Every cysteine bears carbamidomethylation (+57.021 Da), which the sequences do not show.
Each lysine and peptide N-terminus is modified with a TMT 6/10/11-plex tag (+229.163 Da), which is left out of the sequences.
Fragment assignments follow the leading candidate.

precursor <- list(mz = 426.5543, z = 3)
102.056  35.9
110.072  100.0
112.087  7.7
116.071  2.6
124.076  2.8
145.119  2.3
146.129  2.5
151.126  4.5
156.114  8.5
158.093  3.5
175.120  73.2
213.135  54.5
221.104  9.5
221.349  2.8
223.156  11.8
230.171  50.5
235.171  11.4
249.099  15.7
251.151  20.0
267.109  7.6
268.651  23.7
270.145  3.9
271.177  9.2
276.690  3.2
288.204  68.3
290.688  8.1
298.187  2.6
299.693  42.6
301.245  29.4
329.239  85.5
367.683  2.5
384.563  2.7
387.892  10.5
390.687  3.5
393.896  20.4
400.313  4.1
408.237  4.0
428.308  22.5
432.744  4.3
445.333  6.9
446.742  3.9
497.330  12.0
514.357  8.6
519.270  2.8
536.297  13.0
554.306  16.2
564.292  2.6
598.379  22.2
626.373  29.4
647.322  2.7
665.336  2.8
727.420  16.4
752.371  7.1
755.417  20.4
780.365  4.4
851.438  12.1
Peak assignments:
y1: 175.120
y2: 288.204
y3²⁺: 213.135
y4: 554.306
b1: 329.239
b2: 428.308
y1-NH3: 158.093
y2-NH3: 271.177
y3-NH3: 408.237
y4-H2O: 536.297
y4-H2O²⁺: 268.651
y5-H2O: 665.336
y6-H3PO4: 752.371
y7-H3PO4: 851.438
b3-H3PO4: 497.330
b4-H3PO4: 626.373
b5-H3PO4: 755.417
b6-H3PO4²⁺: 446.742
a1: 301.245
a2: 400.313
precursor-H3PO4³⁺: 393.896
HL-CO internal: 223.156
EH-H2O internal: 249.099
HL internal: 251.151
EH internal: 267.109
imm(E): 102.056
imm(H): 110.072
imm(R-NH3): 112.087
whole tag: 230.171
Matches:
#1 VVS[+79.9663]EEHLR (confidence 0.99)
Elemental formula: C49[13C]4H90N14[15N]O19P
Precursor error: +2.4 ppm
Explained intensity: 79%
Cleavages seen: 6 of 7
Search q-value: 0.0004
From protein: Cysteine-rich hydrophobic domain-containing protein 1 (Chic1, Q8CBW7)
Residues: 78-85
Taxon: Mus musculus
Neutral mass: 1276.641 Da
Order not shown by the fragments: S3-E4

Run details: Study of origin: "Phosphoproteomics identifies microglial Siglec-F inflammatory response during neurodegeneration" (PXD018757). Taxonomy: Mus musculus. Sample conditions: method: TMT labelled, phosphopeptide enrichment, LC-MS/MS. Digest: trypsin. Fragmented using HCD.